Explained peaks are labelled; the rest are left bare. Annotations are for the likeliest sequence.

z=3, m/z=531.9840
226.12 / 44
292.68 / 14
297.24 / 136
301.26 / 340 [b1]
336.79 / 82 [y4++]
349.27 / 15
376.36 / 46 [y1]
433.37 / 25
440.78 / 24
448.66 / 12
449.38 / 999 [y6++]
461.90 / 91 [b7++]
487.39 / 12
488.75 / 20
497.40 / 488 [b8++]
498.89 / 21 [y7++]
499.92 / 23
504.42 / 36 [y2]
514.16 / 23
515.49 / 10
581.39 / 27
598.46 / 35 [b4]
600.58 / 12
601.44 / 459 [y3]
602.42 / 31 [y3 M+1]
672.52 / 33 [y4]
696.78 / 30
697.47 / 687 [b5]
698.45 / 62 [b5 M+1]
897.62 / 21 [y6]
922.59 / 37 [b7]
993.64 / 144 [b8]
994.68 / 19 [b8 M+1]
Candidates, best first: {"[+229.1629]-AEPAVPQAPQK[+229.1629]": "99%"}
Elemental formula: C66[13C]8H122N16[15N]2O20
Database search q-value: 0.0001
Residues the ladder does not order: E2-A4, P6-Q7

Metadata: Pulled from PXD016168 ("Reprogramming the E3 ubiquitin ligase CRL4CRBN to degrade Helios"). Biological source: Homo sapiens. Experimental condition: run type: fraction series; strain: Jurkat; material: cells; health: T-cell acute lymphoblastic leukemia cell line; time: 4 hours; tmt channels: vehicle (DMSO) x3, ALV1 1 µM, ALV2 1 µM; fraction: 14. Digestion was done with trypsin. Fragmentation by CID; spectra measured on Orbitrap Fusion Lumos. MS2 resolution: low (0.5 m/z tolerance).